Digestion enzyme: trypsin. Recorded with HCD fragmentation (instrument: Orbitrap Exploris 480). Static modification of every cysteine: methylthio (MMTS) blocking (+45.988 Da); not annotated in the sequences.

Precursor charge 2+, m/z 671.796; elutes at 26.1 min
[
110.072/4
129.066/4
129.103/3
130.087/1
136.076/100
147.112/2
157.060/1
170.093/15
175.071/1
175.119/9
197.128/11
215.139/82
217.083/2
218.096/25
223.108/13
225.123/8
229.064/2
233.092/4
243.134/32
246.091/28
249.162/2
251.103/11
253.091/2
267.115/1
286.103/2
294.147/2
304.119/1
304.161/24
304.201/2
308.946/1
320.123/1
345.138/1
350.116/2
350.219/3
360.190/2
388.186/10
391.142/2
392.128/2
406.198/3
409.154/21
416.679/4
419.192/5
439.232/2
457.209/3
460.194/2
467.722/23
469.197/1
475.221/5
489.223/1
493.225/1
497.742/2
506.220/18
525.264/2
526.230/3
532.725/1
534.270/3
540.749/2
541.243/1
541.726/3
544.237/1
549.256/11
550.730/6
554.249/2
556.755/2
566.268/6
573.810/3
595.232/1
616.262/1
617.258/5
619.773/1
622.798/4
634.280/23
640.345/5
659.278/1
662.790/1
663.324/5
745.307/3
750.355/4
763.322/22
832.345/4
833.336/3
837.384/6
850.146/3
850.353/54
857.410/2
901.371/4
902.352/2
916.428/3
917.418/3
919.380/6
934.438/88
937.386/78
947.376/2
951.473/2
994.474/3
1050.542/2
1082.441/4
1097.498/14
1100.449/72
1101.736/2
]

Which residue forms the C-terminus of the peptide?
Arginine [R].

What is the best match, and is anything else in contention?
EIYSSEQSDER, probability 99%

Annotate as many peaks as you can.
  136.076 imm. Y
  157.060 SS-H2O internal
  175.071 SS internal
  175.119 y1
  215.139 a2
  217.083 SE internal
  223.108 YS-CO internal
  225.123 b2-H2O
  233.092 YS-H2O internal
  243.134 b2
  251.103 YS internal
  304.161 y2
  345.138 SEQ internal
  388.186 b3-H2O
  406.198 b3
  416.679 y7-H2O++
  419.192 y3
  460.194 y8-H2O++
  469.197 y8++
  475.221 b4-H2O
  493.225 b4
  506.220 y4
  541.726 y9-H2O++
  550.730 y9++
  617.258 y5-NH3
  634.280 y5
  662.790 parent-H2O++
  745.307 y6-H2O
  763.322 y6
  832.345 y7-H2O
  850.353 y7
  919.380 y8-H2O
  937.386 y8
  1082.441 y9-H2O
  1100.449 y9
Likely also present: IVHHTSFEVM(ox)K, 2+, precursor 672.34. Ions: y1 147.112, y2 294.147, b3 350.219, y7 857.410, b8 951.473, b9 1050.542